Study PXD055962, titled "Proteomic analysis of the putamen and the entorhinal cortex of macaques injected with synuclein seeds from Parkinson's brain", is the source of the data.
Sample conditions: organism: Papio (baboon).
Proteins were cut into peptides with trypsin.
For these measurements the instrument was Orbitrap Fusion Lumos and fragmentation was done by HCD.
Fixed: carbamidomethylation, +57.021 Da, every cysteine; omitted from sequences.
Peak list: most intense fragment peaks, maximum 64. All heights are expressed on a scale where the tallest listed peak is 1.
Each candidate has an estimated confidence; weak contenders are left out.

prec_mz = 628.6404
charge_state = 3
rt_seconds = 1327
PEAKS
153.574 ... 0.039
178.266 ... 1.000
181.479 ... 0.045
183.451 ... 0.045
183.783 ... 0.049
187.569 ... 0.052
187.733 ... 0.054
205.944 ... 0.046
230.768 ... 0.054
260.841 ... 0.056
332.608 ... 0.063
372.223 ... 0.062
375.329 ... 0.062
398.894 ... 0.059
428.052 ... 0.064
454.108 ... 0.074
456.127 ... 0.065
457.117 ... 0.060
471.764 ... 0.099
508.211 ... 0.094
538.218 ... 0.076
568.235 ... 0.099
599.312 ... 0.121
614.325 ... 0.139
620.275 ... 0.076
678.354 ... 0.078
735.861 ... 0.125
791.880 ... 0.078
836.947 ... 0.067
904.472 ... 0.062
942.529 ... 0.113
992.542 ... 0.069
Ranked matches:
- VGEQDSAPTQEKPTSPGR (0.60)
- anything else (0.40)
Neutral mass: 1882.899 Da
Interpreted peaks:
| m/z | ion |
|---|---|
| 614.325 | y(6) |
| 599.312 | y(11)²⁺ |
| 678.354 | y(13)²⁺ |
| 735.861 | y(14)²⁺ |